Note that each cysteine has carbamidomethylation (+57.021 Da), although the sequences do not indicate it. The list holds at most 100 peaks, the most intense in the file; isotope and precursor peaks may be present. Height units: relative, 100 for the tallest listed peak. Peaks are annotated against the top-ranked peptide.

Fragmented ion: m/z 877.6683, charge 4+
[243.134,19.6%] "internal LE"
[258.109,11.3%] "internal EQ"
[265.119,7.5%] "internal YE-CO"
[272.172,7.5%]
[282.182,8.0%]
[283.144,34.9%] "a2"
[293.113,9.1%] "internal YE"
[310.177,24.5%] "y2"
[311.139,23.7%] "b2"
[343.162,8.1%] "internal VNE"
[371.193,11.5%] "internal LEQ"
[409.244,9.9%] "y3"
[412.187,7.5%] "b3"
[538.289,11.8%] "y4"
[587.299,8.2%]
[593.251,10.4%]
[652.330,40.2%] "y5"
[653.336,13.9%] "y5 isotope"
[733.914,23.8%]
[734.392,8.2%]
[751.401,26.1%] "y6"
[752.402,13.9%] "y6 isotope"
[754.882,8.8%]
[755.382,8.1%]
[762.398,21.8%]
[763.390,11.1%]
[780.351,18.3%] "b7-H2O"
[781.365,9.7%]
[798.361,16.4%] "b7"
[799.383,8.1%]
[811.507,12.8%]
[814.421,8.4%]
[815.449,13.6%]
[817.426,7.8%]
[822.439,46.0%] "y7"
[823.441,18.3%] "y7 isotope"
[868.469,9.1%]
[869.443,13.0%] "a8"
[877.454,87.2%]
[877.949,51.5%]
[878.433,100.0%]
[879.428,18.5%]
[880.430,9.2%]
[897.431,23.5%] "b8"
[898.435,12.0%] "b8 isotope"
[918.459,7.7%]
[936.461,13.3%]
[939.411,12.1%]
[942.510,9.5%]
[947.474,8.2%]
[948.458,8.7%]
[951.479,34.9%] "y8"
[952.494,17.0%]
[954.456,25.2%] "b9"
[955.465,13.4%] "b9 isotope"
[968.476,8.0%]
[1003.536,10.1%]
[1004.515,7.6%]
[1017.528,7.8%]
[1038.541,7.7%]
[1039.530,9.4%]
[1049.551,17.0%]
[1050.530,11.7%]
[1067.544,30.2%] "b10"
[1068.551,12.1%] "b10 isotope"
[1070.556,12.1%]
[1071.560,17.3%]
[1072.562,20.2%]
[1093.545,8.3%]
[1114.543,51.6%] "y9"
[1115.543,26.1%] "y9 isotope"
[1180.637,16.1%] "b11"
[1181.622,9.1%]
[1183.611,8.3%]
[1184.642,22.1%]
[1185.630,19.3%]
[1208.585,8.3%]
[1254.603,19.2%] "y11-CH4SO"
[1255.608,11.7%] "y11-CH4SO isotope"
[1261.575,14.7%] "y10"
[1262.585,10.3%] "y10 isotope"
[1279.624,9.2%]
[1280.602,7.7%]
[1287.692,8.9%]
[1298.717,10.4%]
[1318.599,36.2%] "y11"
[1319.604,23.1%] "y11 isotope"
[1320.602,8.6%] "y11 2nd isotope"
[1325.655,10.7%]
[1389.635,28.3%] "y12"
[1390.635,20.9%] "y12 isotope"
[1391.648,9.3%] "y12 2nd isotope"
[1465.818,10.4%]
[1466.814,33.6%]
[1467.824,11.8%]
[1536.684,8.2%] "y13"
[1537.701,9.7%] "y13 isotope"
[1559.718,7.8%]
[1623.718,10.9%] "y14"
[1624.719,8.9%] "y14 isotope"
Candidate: YFTESGLVGLLEQAAASFSM(+15.99)AGM(+15.99)YEAVNEVYK
Estimated probability: 99%
Runners-up: nothing close
Mods: oxidation on M20 and oxidation on M23
Share of listed intensity explained: 50%
Backbone bonds with an ion: 20 of 31
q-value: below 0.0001
Source protein: Dedicator of cytokinesis protein 7 (DOCK7, Q96N67)
Species: Homo sapiens
Precursor neutral mass: 3506.644 Da
Stretches of unproven order: Y1-F2, E4-L7, E12-F18, Y31-K32

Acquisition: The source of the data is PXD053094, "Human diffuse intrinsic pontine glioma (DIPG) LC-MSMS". The sample comes from Homo sapiens. Sample details: material: anti-Flag immunoprecipitate from whole-cell lysate; extract: Flag affinity pull-down, SDS-PAGE gel bands. The peptides result from digestion with trypsin. The mass spectrometer used was Q Exactive HF, with HCD as the fragmentation method.